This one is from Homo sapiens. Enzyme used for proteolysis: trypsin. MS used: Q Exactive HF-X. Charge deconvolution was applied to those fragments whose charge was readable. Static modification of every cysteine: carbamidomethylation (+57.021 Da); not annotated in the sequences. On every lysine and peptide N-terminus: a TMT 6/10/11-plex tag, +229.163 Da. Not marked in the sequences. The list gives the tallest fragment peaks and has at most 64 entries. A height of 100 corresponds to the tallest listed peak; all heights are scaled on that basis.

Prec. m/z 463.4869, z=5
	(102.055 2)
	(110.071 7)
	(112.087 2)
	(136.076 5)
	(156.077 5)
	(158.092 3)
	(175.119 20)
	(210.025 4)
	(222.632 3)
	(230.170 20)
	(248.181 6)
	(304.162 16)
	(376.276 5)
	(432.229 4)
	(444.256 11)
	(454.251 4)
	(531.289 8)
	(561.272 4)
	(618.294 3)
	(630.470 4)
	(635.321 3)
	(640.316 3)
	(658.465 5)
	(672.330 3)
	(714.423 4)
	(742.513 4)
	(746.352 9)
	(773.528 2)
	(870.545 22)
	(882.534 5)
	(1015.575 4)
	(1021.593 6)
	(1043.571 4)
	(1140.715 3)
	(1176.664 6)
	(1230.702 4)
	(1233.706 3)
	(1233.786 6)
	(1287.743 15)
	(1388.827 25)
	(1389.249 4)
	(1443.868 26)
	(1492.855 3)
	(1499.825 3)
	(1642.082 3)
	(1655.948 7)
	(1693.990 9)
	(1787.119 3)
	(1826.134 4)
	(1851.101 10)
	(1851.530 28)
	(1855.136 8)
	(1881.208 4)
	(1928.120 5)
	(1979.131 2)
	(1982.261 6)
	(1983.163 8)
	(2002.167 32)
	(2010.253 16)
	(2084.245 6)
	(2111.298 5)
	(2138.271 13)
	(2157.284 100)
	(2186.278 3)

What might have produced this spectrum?
AKPN(deam)GKKPAAEER
ID confidence: 99%
Competing matches: n/a

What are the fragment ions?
{"imm E": 102.055, "imm R-NH3": 112.087, "y1-NH3": 158.092, "y1": 175.119, "cleaved tag": 230.170, "y2": 304.162, "a2": 630.470, "b2": 658.465, "y6": 672.330, "b4": 870.545, "y9": 1443.868, "b7": 1642.082, "y11": 1655.948, "b10": 1881.208, "a11": 1982.261, "b11": 2010.253}

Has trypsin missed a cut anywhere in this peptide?
The chain stayed uncut after K6, which makes 1.

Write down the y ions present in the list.
y1, y2, y6, y9 and y11.